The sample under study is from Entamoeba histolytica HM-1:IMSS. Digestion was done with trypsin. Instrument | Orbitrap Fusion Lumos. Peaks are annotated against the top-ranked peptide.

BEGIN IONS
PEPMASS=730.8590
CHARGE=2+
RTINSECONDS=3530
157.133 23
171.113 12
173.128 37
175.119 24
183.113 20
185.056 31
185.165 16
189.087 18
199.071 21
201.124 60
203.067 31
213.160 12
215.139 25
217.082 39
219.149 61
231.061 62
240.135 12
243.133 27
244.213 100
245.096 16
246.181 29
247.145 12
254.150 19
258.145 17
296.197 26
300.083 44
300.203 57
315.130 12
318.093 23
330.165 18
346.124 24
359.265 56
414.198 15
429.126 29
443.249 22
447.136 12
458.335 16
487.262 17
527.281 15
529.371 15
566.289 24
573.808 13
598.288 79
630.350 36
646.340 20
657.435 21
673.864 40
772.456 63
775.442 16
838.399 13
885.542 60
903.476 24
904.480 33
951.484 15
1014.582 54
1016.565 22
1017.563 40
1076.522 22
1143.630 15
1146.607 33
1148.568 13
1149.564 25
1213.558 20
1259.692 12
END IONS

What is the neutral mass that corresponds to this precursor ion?
Take the m/z, subtract 1.00728, multiply what remains by 2, and you get 1459.703 Da.

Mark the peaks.
772.456 is y7, 231.061 is b2, 885.542 is y8, 359.265 is y3, 1014.582 is y9, 300.083 is b3-H2O, 203.067 is a2, 246.181 is y2, 429.126 is b4-H2O, 346.124 is internal SEE, 318.093 is b3, 657.435 is y6, 458.335 is y4, 1143.630 is y10, 529.371 is y5, 414.198 is internal DQAV, 447.136 is b4, 315.130 is internal DQA

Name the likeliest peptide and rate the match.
{"DDSEELDQAVLVK": "99%"}